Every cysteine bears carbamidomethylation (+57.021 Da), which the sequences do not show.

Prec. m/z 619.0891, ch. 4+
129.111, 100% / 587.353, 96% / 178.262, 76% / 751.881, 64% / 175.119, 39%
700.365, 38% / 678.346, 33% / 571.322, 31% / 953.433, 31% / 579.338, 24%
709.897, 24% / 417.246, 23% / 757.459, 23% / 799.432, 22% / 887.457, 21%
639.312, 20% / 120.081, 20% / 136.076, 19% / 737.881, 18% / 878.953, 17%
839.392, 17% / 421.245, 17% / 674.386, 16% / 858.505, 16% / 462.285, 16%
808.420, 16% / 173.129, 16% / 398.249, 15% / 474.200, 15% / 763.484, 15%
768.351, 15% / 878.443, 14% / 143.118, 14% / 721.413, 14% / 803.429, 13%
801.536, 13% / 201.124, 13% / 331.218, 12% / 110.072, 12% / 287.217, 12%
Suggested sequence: AAGLHLNGALHQGDFLTGLGILER
Confidence: 90%
Could also be: n/a
Monoisotopic mass: 2472.3237 Da
Precursor error: +1.4 ppm
Intensity explained: 37%
Backbone bonds with an ion: 8 of 23
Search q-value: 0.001
Protein match: Hypothetical conserved protein (RHE_CH03019, Q2K5V0)
Order taken from the database: A1-D14, G20-I21, L22-E23
Peaks accounted for:
175.119: y1
417.246: y3
587.353: y5
757.459: y7
858.505: y8
678.346: b14++
751.881: b15++
808.420: b16++
887.457: b18++
421.245: y8-NH3++
110.072: H immonium
120.081: F immonium

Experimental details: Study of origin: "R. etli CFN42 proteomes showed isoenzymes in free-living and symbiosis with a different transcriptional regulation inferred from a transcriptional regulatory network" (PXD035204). Material from Rhizobium etli CFN 42 was analysed. Conditions of this sample: strain: CFN42; material: free-living cells; setting: free-living culture; time: 6 h growth; medium: minimal medium with ammonium chloride and succinate. Digested with trypsin. Mass spectrometer LTQ, fragmentation HCD.